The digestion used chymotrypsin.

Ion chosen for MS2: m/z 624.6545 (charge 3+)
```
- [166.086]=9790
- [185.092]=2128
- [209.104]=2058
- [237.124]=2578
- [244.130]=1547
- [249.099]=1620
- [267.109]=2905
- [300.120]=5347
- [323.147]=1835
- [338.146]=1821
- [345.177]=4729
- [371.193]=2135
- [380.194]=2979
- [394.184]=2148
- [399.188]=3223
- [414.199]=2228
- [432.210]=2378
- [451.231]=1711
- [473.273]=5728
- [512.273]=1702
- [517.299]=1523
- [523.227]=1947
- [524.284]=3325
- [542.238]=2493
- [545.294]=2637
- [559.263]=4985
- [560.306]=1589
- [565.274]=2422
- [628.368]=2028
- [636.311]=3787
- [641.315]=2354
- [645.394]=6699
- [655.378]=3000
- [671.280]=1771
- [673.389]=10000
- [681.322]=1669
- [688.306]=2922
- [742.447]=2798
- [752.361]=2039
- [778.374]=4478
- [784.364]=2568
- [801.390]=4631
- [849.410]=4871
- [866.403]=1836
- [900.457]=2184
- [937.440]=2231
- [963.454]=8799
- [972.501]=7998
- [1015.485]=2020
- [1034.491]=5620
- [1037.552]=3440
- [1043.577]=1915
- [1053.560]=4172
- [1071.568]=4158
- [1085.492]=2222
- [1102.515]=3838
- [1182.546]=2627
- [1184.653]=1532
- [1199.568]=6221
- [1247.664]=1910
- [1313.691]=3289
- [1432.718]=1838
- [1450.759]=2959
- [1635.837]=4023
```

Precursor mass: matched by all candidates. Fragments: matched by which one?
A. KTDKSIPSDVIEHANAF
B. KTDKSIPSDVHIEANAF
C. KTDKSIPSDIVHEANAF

A; KTDKSIPSDVIEHANAF. b and y ions that find a matching peak: 19 for A, 15 for B and 16 for C.

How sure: 99%
Peak labels: y1 (166.086); internal PS (185.092); internal HA (209.104); y2 (237.124); internal DK (244.130); internal EH-H2O (249.099); internal EH (267.109); internal PSD (300.120); internal HAN (323.147); internal EHA (338.146); b3 (345.177); internal IEH (380.194); internal HANA (394.184); internal PSDV (399.188); internal TDKS (432.210); internal IEHA (451.231); b4 (473.273); internal PSDVI (512.273); y5-NH3 (542.238); y5 (559.263); b5 (560.306); internal PSDVIE (641.315); a6 (645.394); b6-H2O (655.378); y6-NH3 (671.280); b6 (673.389); y6 (688.306); y7-NH3 (784.364); y7 (801.390); y8 (900.457); b9 (972.501); y9 (1015.485); a10 (1043.577); b10-H2O (1053.560); b10 (1071.568); y10-NH3 (1085.492); y10 (1102.515); y11-NH3 (1182.546); b11 (1184.653); y11 (1199.568); b12 (1313.691); b13 (1450.759); b15 (1635.837)